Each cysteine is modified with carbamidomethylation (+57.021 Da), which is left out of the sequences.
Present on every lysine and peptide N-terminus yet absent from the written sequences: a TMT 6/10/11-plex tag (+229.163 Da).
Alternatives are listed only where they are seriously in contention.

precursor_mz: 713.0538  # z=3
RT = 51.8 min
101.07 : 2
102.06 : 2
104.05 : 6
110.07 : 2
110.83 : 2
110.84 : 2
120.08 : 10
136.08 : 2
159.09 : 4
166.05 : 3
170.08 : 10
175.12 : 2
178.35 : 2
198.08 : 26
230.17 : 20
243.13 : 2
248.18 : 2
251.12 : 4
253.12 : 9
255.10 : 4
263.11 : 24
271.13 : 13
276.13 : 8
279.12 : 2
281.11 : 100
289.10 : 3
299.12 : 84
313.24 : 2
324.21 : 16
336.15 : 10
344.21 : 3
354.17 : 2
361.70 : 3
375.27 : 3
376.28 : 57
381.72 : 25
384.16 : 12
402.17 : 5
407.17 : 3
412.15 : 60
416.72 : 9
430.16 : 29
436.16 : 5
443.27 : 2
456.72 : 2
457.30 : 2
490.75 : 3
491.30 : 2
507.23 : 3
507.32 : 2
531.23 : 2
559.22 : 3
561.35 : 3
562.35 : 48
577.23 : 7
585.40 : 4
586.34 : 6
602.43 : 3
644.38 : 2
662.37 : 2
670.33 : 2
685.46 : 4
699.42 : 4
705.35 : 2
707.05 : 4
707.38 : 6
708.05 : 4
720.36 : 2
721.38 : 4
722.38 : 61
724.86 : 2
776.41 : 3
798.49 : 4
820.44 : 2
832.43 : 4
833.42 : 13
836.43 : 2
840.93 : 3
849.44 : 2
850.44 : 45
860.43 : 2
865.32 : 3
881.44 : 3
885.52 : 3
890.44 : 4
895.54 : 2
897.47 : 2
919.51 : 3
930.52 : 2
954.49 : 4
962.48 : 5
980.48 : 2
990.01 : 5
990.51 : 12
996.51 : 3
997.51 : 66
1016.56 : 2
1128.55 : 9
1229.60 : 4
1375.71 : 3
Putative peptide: NLELVSMLMDDRDK 0.99
Chemical formula: C85[13C]8H159N21[15N]2O29S2; Calculated monoisotopic mass: 2136.1325 Da; Intensity explained: 18%; Order not fixed by the main ion series: L8-D10
Assigned peaks: 376.28 is y1, 491.30 is y2, 324.21 is y3++, 381.72 is y4++, 670.33 is y9++, 776.41 is y11++, 840.93 is y12++, 897.47 is y13++, 344.21 is b1, 457.30 is b2, 586.34 is b3, 699.42 is b4, 798.49 is b5, 885.52 is b6, 1016.56 is b7, 1375.71 is b10, 881.44 is b13++, 860.43 is y5-NH3, 707.05 is precursor-H2O+++, 707.38 is precursor-NH3+++, 102.06 is immonium E, 104.05 is immonium M, 230.17 is whole tag

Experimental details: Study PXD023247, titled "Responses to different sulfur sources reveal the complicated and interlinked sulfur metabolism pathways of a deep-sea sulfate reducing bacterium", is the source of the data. Material from Oceanidesulfovibrio marinus was analysed. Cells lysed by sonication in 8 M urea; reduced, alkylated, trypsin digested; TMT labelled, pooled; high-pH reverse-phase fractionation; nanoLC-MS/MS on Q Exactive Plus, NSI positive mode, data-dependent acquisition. Digestion: trypsin. The spectra come from Q Exactive Plus, and fragmentation was by HCD.